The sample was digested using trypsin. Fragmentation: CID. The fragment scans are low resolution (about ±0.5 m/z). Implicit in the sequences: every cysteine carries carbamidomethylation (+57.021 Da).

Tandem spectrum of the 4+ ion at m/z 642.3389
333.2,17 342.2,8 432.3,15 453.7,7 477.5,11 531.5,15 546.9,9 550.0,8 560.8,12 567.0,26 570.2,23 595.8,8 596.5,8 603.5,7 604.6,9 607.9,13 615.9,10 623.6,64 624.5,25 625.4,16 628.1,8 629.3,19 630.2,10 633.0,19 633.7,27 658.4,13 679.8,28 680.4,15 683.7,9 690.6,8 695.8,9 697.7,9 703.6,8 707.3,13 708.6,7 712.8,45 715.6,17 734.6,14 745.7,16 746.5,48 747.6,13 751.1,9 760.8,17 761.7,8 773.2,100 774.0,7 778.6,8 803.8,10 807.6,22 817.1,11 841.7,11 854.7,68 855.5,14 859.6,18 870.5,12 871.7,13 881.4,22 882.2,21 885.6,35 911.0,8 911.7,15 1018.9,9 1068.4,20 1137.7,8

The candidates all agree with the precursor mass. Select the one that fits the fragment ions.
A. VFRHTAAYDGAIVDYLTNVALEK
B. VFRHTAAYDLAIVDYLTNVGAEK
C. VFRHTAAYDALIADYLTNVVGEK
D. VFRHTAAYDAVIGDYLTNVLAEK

The answer is VFRHTAAYDALIADYLTNVVGEK, option C.

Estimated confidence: confident, 99%
Fragment assignments: y3 (333.2); y4 (432.3); y5 (531.5); b10²⁺ (567.0); b11²⁺ (623.6); b18³⁺ or b12²⁺ (679.8); b19³⁺ (712.8); b13²⁺ (715.6); y7 (746.5); y7 isotope (747.6); b14²⁺ (773.2); y8-H2O (841.7); b15²⁺ (854.7); y8 (859.6); b16²⁺ (911.0); b18²⁺ (1018.9); b19²⁺ (1068.4); y10 (1137.7)